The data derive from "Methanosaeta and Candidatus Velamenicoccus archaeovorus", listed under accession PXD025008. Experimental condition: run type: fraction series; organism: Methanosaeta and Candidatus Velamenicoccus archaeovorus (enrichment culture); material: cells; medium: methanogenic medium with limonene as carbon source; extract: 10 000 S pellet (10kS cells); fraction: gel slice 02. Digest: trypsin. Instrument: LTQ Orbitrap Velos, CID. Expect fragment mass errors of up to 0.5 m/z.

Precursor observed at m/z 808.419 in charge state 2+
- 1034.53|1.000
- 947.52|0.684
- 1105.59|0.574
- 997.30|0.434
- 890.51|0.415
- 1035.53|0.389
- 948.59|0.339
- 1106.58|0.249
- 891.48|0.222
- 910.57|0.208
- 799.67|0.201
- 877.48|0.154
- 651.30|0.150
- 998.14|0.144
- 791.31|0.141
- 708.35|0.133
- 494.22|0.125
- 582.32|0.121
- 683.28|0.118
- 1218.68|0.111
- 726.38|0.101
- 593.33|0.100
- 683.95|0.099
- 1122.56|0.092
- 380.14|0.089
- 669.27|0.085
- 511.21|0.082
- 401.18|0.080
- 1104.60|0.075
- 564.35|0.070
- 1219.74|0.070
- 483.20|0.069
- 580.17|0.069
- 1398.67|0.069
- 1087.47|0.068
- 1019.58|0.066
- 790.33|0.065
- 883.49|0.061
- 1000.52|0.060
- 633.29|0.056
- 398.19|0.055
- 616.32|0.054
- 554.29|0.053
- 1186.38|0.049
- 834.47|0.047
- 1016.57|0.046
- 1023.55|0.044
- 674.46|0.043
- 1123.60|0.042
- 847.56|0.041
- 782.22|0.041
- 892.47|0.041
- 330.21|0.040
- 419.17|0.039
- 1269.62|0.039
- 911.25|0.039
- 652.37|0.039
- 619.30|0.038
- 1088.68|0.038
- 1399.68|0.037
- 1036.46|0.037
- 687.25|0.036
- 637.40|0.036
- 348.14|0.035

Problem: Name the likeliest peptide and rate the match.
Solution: YSFLASGPSLVFEAK
Confidence in the match: confident
Other candidates: -

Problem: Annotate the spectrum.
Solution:
ion	m/z
y10+	1034.53
y9+	947.52
y11+	1105.59
y8+	890.51
y10+ iso1	1035.53
y9+ iso1	948.59
y11+ iso1	1106.58
y8+ iso1	891.48
b9+	910.57
precursor-H2O++	799.67
b6-H2O+	651.30
b7-H2O+	708.35
y4+	494.22
b5+	582.32
y13++	683.28
y12+	1218.68
b7+	726.38
y5+	593.33
b11+	1122.56
b3-H2O+	380.14
b6+	669.27
b4+	511.21
b11-H2O+	1104.60
b5-H2O+	564.35
y12+ iso1	1219.74
a4+	483.20
b13+	1398.67
b3+	398.19
a5+	554.29
y10-H2O+	1016.57
b10+	1023.55
b11+ iso1	1123.60
y3-NH3+	330.21
b12+	1269.62
b6-H2O+ iso1	652.37
b13+ iso1	1399.68